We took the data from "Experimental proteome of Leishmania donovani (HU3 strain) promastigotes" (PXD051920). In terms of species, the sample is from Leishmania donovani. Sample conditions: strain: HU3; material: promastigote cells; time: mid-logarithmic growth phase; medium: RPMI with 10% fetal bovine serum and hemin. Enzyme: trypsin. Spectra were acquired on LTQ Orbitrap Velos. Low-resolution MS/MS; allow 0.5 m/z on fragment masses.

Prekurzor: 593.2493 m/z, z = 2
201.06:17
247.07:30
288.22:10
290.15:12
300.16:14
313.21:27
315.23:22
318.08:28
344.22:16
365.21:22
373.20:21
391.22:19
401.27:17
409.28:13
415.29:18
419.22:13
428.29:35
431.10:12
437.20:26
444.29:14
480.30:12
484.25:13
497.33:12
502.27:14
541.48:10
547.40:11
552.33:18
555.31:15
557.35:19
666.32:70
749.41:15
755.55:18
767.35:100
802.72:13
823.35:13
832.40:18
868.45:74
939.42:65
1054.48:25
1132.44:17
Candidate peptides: {"MDATTNDFDR": 0.99}
Modified residues: none
Bonds covered: 7 of 9
Observed mass: 1184.484 Da
Identified fragments: 437.20 -> y3 | 552.33 -> y4 | 666.32 -> y5 | 767.35 -> y6 | 868.45 -> y7 | 939.42 -> y8 | 1054.48 -> y9 | 247.07 -> b2 | 318.08 -> b3 | 419.22 -> b4 | 300.16 -> b3-H2O | 401.27 -> b4-H2O | 502.27 -> b5-H2O | 391.22 -> a4 | 290.15 -> y2 or a3 | 749.41 -> b7 or y6-H2O